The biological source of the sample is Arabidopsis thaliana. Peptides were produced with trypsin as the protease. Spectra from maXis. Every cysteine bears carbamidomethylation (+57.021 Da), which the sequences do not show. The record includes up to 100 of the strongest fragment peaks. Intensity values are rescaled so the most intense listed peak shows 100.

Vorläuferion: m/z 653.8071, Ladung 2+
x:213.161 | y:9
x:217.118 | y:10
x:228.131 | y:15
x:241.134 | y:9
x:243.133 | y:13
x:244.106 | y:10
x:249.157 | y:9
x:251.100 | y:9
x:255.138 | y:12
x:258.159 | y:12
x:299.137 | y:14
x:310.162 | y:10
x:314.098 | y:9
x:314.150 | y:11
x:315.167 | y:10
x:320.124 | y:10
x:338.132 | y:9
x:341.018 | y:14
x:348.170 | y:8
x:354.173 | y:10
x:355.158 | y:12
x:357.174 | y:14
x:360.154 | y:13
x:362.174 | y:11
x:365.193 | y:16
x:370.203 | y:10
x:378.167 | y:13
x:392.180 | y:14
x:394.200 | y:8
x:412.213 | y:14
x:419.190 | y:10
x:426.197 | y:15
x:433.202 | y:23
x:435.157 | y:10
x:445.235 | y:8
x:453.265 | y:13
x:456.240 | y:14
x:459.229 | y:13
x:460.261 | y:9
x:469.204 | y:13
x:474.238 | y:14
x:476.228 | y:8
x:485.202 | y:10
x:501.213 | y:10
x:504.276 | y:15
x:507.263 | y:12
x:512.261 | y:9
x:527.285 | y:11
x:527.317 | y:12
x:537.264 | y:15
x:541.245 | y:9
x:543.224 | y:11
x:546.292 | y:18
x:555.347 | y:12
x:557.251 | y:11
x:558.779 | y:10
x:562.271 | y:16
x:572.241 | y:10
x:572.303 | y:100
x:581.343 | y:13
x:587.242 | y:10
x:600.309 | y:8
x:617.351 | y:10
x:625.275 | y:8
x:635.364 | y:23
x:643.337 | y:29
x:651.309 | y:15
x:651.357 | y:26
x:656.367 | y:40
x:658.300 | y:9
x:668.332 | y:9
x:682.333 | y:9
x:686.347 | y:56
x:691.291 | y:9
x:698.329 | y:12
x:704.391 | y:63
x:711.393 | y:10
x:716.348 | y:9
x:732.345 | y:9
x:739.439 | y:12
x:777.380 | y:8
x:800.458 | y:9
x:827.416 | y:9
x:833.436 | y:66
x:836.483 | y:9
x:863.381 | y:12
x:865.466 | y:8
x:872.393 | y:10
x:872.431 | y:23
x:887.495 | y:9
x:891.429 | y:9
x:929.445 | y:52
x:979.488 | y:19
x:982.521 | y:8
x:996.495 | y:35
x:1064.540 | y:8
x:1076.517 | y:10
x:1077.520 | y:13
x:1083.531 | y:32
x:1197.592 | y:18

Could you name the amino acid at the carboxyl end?
Lysine, K.

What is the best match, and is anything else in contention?
ETFGWNPQEAK
Estimated probability: 99%

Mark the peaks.
y5 572.30 | y6 686.35 | y7 872.43 | y8 929.45 | y9 1076.52 | b3 378.17 | y6-H2O 668.33 | b3-H2O 360.15